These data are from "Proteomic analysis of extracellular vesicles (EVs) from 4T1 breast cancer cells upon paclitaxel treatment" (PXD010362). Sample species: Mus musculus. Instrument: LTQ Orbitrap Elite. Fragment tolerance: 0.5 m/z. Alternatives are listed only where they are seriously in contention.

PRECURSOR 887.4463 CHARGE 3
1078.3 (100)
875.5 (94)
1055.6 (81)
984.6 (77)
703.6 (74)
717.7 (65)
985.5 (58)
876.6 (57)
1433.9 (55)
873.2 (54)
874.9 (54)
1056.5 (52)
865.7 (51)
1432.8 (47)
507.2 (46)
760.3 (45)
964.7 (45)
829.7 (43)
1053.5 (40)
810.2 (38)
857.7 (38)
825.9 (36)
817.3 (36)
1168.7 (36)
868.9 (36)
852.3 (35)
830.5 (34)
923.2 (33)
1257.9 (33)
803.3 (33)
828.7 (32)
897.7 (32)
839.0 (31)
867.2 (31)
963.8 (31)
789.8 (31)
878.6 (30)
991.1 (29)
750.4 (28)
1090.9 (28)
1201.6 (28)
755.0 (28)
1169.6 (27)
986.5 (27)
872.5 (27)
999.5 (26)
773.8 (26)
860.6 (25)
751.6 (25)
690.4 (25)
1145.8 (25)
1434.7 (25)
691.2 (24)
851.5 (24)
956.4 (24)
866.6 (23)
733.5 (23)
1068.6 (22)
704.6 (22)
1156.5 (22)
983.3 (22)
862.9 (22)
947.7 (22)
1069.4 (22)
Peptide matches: {"TANRLFGDKTC(cam)DLLASFKDSC(cam)LK": "99%"}
Mods: carbamidomethylation on C11 and carbamidomethylation on C21
Monoisotopic mass: 2659.3098 Da
Explained intensity: 36%
Backbone bonds with an ion: 10 of 22
Source protein: Serpin B6 (Serpinb6, Q60854)
Protein positions: 92-114
Order not shown by the fragments: T1-F6, G7-D8, T10-L13, K18-D19, S20-L22
Peaks accounted for: 507.2 = y4, 750.4 = y6, 897.7 = y7, 984.6 = y8, 1055.6 = y9, 1168.7 = y10, 829.7 = y14++, 703.6 = b6, 875.5 = b8, 956.4 = b17++, 1257.9 = b22++, 733.5 = y6-NH3, 1068.6 = b19-H2O++, 839.0 = b15++ or b22+++, 704.6 = b6 isotope, 876.6 = b8 isotope, 985.5 = y8 isotope, 1056.5 = y9 isotope, 1169.6 = y10 isotope